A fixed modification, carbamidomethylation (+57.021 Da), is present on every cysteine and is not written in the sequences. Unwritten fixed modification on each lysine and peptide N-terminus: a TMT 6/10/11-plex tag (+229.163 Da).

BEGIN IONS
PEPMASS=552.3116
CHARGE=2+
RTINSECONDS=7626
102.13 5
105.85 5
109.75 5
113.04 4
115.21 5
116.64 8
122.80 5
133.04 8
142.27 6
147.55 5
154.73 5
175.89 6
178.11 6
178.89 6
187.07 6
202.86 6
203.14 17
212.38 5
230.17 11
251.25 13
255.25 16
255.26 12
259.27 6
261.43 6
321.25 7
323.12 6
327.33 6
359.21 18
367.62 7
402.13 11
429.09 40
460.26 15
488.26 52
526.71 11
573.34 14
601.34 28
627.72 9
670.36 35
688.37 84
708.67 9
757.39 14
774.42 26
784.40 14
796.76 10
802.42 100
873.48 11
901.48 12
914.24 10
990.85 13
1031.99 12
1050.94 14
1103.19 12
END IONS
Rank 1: EELSNVLA [99%]
Calculated monoisotopic mass: 1102.6073 Da
Mass error: +1.2 ppm
Share of listed intensity explained: 56%
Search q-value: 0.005
Observed mass: 1102.609 Da
Termini: one end was not made by the enzyme
Order not shown by the fragments: L7-A8
Annotated peaks: {"203.14": "y2", "230.17": "intact tag", "359.21": "b1", "460.26": "a2", "488.26": "b2", "573.34": "a3", "601.34": "b3", "670.36": "b4-H2O", "688.37": "b4", "774.42": "a5", "784.40": "b5-H2O", "802.42": "b5", "873.48": "a6", "901.48": "b6"}

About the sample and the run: This sample is of Cyprinodon variegatus origin. Sample conditions: run type: fraction series; material: liver; sex: male; TMT mix: 5 ethinyl estradiol 100 ng/L pools and 5 solvent control (DMSO) pools; time: 7 days exposure. enzyme=trypsin. Spectrometer: LTQ Orbitrap Elite.